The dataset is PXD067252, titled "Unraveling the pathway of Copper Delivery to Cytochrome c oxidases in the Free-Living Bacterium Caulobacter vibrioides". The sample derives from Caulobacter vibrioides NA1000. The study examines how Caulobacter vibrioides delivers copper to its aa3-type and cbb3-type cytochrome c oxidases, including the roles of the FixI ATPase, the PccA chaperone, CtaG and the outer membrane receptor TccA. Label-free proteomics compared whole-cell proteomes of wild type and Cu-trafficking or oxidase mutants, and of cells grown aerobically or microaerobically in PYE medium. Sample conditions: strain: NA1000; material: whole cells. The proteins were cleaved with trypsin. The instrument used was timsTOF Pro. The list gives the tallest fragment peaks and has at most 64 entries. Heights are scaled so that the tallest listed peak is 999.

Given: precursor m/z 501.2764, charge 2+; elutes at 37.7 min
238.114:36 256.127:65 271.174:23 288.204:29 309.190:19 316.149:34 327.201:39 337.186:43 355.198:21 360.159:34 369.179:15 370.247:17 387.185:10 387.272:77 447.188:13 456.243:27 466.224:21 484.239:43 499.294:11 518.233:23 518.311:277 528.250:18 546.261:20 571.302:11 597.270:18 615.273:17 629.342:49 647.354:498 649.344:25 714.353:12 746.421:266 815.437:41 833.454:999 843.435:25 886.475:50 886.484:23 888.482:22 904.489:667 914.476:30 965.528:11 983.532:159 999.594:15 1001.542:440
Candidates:
1. PASVEMVLR, firm
Calculated monoisotopic mass: 1000.5376 Da; Share of listed intensity explained: 89%; Source protein: Uncharacterized protein (CCNA_02395, A0A0H3C9P1); Location: 7-15; Peptide ends: one end was not made by the enzyme
Assignments: 238.114 is b3-H2O | 256.127 is b3 | 271.174 is y2-NH3 | 288.204 is y2 | 316.149 is internal SVE | 327.201 is a4 | 337.186 is b4-H2O | 355.198 is b4 | 360.159 is internal VEM | 370.247 is y3-NH3 | 387.185 is internal ASVE | 387.272 is y3 | 447.188 is internal SVEM | 456.243 is a5 | 466.224 is b5-H2O | 484.239 is b5 | 518.311 is y4 | 597.270 is b6-H2O | 615.273 is b6 | 629.342 is y5-H2O | 647.354 is y5 | 714.353 is b7 | 746.421 is y6 | 815.437 is y7-H2O | 833.454 is y7 | 886.484 is y8-H2O | 904.489 is y8 | 1001.542 is precursor